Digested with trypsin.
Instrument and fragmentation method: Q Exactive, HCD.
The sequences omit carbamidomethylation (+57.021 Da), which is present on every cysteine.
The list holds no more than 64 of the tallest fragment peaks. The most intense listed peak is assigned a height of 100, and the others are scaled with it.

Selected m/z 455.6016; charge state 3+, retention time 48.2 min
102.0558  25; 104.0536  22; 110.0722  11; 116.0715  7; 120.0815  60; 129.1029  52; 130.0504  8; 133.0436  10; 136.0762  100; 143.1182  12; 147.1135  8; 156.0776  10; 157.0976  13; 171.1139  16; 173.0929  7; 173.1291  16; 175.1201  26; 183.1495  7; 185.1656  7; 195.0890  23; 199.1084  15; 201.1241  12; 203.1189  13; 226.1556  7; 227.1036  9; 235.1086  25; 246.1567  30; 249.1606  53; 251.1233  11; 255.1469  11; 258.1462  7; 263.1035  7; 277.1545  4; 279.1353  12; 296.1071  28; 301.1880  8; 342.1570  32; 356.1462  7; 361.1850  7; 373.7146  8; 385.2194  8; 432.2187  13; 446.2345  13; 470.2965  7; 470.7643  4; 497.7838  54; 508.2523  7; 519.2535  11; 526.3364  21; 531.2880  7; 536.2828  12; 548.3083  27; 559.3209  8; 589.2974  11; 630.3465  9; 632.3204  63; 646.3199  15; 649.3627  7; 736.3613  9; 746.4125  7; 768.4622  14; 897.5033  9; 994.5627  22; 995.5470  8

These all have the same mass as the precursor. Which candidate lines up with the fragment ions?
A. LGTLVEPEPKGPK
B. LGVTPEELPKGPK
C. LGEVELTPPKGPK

The answer is B.

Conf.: 99%
Identified fragments:
- 497.7838: y9++
- 129.1029: y1-H2O
- 548.3083: y10++
- 102.0558: imm E
- 994.5627: y9
- 526.3364: y5
- 171.1139: b2
- 768.4622: y7
- 143.1182: a2
- 897.5033: y8
- 301.1880: y3
- 147.1135: y1
- 226.1556: y2-H2O